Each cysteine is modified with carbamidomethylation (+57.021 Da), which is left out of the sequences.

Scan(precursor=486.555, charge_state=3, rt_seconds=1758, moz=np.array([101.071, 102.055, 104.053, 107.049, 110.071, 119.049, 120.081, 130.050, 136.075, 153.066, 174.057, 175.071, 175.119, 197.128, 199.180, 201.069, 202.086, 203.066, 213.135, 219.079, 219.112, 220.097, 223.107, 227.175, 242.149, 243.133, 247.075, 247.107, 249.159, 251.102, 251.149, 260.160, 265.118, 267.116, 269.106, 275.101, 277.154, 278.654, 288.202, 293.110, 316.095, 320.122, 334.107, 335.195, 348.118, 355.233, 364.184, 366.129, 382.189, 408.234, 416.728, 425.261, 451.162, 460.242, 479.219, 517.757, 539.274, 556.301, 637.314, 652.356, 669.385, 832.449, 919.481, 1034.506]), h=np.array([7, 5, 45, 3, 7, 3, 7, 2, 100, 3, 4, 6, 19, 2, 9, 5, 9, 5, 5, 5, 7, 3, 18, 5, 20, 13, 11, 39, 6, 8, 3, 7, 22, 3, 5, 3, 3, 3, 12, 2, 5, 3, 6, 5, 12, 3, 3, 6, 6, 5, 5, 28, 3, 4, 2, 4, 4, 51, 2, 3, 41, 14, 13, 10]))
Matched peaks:
175.119  y1+ +R
288.202  y2+ +L
425.261  y3+ +H
213.135  y3++
556.301  y4+ +M
278.654  y4++
669.385  y5+ +L
335.195  y5++
832.449  y6+ +Y
416.728  y6++
919.481  y7+ +S
460.242  y7++
1034.506  y8+ +D
517.757  y8++
293.110  b2+ +EY
408.234  y3-NH3+
539.274  y4-NH3+
652.356  y5-NH3+
275.101  b2-H2O+
102.055  a1+
265.118  a2+
175.071  int DS-CO
203.066  int DS
219.079  int MD-CO
223.107  int SY-CO
247.075  int MD
249.159  int YL-CO
251.102  int SY
251.149  int HL
269.106  int MH
277.154  int YL
316.095  int MDS-H2O
334.107  int MDS
348.118  int DSY-H2O
364.184  int SYL
366.129  int DSY
382.189  int LMH
104.053  immonium M
110.071  immonium H
136.075  immonium Y
Candidates:
1. EYMDSYLMHLR | 99%
Mods: none; Chemical formula: C64H96N16O19S2; Explained intensity: 76%; Residues whose order the peaks leave open: E1-Y2

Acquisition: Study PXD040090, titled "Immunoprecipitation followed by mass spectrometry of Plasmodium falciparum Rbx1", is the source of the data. Material from Plasmodium falciparum 3D7 was analysed. Interaction partners of the Plasmodium falciparum RING-box protein Rbx1 were identified by Myc-Trap immunoprecipitation from parasites episomally expressing myc-tagged PfRbx1. Wild type D10 parasites processed the same way served as the control, with three experiments each. Sample details: treatment: Myc-Trap immunoprecipitation; extract: anti-Myc immunoprecipitate eluate. The sample was digested using trypsin. Instrument: Q Exactive HF; fragmentation: HCD.